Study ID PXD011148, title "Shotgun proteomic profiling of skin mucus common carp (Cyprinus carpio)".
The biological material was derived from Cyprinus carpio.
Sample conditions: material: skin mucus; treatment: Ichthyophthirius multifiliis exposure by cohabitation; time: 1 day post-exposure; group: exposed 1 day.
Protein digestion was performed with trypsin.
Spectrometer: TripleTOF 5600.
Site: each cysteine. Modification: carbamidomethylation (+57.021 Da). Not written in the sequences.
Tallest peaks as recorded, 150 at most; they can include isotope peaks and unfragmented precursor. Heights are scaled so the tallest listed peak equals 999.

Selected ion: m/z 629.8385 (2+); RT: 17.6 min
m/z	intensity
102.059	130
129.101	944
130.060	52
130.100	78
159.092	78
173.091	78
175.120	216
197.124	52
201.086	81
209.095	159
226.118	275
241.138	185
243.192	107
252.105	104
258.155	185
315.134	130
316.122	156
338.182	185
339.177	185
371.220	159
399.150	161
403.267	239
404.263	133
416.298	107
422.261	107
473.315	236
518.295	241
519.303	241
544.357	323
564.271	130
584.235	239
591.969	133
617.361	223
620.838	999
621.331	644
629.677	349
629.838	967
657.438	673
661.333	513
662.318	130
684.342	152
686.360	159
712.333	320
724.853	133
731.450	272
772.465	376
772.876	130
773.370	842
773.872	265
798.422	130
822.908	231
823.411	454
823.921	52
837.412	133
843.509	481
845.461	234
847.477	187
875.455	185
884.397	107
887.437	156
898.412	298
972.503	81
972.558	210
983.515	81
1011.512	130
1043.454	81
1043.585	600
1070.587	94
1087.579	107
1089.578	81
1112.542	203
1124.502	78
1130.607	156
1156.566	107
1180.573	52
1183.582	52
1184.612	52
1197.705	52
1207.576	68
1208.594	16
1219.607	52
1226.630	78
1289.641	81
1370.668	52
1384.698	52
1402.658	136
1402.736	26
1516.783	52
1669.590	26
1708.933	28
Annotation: {"175.120": "y1", "399.150": "b4-17", "416.298": "y3", "422.261": "y8^2", "473.315": "y4", "544.357": "y5", "584.235": "b6-18", "620.838": "precursor-18^2", "621.331": "precursor-17^2", "629.838": "precursor^2", "657.438": "y6", "772.465": "y7", "843.509": "y8", "972.558": "y9", "1043.585": "y10", "1130.607": "y11"}
Proposed sequence: QSAEADIAGLKR, 0.99
Chemical formula: C52H91N17O19
Error: -4.2 ppm
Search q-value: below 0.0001
Observed mass: 1257.662 Da
Order taken from the database: L10-K11
Apparently also in the isolation window: IKEINAENQDLVDKQK/3 at m/z 629.01, with y3 403.267, y4 518.295, y5 617.361, y9 1087.579